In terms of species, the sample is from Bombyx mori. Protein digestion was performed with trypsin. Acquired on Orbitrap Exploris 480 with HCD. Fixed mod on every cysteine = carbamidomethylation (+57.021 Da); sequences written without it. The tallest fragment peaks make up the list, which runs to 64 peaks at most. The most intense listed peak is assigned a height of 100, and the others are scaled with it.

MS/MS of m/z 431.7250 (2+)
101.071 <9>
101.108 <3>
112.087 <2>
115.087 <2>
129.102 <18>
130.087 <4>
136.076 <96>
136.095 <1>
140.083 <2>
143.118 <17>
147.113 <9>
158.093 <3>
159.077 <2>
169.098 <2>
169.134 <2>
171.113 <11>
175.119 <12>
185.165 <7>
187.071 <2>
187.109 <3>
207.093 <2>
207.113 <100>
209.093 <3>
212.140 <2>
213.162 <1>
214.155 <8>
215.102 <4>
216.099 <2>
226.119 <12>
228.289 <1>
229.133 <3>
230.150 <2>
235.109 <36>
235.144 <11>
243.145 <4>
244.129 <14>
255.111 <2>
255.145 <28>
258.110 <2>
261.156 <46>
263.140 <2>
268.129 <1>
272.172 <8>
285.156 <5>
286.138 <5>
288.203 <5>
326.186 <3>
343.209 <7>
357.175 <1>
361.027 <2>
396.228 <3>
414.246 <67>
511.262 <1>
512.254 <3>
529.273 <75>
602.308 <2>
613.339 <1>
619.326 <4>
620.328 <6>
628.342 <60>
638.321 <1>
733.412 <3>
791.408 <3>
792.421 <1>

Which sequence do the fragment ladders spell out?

The precursor m/z of 431.7250 at charge 2+ translates to a neutral mass of 861.435 Da.

y-ion ladder, read starting at the C-terminus, from H2O plus a proton (19.018):
y1 175.119: +156.101 = R
y2 272.172: +97.053 = P
y3 343.209: +71.037 = A
y4 414.246: +71.037 = A
y5 529.273: +115.027 = D
y6 628.342: +99.069 = V
y7 791.408: +163.066 = Y
Subtract the last y ion from the whole peptide (MH+): 71.03 = A

Record: peptide AYVDAAPR, matched; mass 861.434 Da, calculated.

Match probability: 99%
Assignments: 207.113 a2; 136.076 immonium Y; 529.273 y5; 414.246 y4; 628.342 y6; 235.109 b2; 255.145 y2-17; 175.119 y1; 235.144 internal-YV-28; 272.172 y2; 343.209 y3; 286.138 internal-VDA; 215.102 internal-VD; 187.109 internal-VD-28; 326.186 y3-17; 791.408 y7; 158.093 y1-17; 258.110 internal-DAA; 112.087 immonium R-17; 263.140 internal-YV; 187.071 internal-DA; 169.098 internal-AP; 159.077 internal-DA-28; 357.175 internal-VDAA; 511.262 y5-18